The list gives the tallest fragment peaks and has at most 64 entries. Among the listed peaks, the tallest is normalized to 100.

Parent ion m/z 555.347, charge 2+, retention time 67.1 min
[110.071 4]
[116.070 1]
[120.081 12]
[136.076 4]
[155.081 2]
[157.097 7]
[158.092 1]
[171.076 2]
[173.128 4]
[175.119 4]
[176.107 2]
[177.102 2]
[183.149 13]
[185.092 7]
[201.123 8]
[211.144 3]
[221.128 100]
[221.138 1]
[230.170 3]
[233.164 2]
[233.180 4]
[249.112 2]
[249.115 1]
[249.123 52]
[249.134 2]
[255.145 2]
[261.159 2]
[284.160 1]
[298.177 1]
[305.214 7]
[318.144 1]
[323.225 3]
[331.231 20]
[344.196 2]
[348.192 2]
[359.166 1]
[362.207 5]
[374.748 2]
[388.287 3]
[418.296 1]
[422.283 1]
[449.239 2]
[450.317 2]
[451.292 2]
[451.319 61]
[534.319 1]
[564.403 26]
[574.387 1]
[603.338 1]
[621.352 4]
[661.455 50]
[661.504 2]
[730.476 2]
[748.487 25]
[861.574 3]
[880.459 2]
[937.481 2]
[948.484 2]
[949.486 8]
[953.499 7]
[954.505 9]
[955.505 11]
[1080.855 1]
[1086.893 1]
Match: TFISPIK(tmtpro)
Probability: 95%
Mods: a TMTpro tag on K7; Molecular formula: C47[13C]7H89N9[15N]2O13; Monoisotopic mass: 1108.6817 Da; Intensity explained: 76%; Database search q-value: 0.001; Protein's organism: Homo sapiens
Matched peaks: 451.319 [y1], 564.403 [y2], 661.455 [y3], 748.487 [y4], 374.748 [y4²⁺], 861.574 [y5], 249.123 [b2], 362.207 [b3], 449.239 [b4], 730.476 [y4-H2O], 422.283 [y5-H2O²⁺], 344.196 [b3-H2O], 221.128 [a2], 157.097 [int SP-CO], 173.128 [int IS-CO], 183.149 [int PI-CO], 185.092 [int SP], 201.123 [int IS], 211.144 [int PI], 233.164 [int FI-CO], 261.159 [int FI], 298.177 [int ISP], 348.192 [int FIS], 120.081 [imm F], 305.214 [intact tag]

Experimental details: Material from Homo sapiens was analysed. The proteins had been digested by trypsin. Instrument used: Orbitrap Exploris 480. Fragmentation used: HCD.